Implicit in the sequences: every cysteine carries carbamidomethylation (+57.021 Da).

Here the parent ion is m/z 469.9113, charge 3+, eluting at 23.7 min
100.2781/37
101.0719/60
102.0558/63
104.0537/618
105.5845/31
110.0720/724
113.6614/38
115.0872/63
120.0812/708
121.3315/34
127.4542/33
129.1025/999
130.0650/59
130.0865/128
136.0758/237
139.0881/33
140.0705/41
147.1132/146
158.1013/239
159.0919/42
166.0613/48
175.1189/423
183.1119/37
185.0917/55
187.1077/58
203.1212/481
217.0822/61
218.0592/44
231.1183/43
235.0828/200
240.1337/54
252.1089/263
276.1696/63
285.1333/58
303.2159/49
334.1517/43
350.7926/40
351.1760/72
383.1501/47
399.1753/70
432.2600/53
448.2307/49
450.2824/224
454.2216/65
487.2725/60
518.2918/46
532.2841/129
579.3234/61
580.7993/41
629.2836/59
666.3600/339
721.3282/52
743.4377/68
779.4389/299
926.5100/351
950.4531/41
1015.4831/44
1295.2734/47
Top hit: MVNHFISEFKR (99%)
PTMs: none; Elemental formula: C64H98N18O16S; Intensity explained: 61%; Protein match: Heat shock cognate 70 kDa protein (HSP70, B5X3U6); Protein positions: 237-247; Protein's organism: Salmo salar; Observed mass: 1406.712 Da; Order taken from the database: M1-V2
Annotation:
imm. E	102.0558
imm. M	104.0537
imm. H	110.0720
imm. F	120.0812
y1	175.1189
a2	203.1212
internal SE	217.0822
b2	231.1183
internal NH	252.1089
internal FK	276.1696
internal HF	285.1333
y2	303.2159
internal VNH	351.1760
internal NHF	399.1753
y3	450.2824
y8++	532.2841
y4	579.3234
y9-NH3++	580.7993
b5	629.2836
y5	666.3600
y6	779.4389
y7	926.5100

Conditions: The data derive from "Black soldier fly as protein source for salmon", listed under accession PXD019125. This sample is of Salmo salar origin. The study tested how diets with graded levels of black soldier fly larvae meal or paste, replacing part of the protein of a fishmeal and plant protein control diet, affect gut health, immune response and the skin mucus proteome of pre-smolt Atlantic salmon. Seven diets (two controls, three larvae meal levels, two larvae paste levels) were fed to triplicate tanks for seven weeks, and skin mucus from three fish per diet was analysed by label-free proteomics. The sample: material: skin mucus; time: 7 weeks of feeding. The sample was digested using trypsin. Instrument used: Q Exactive. Fragmentation used: HCD.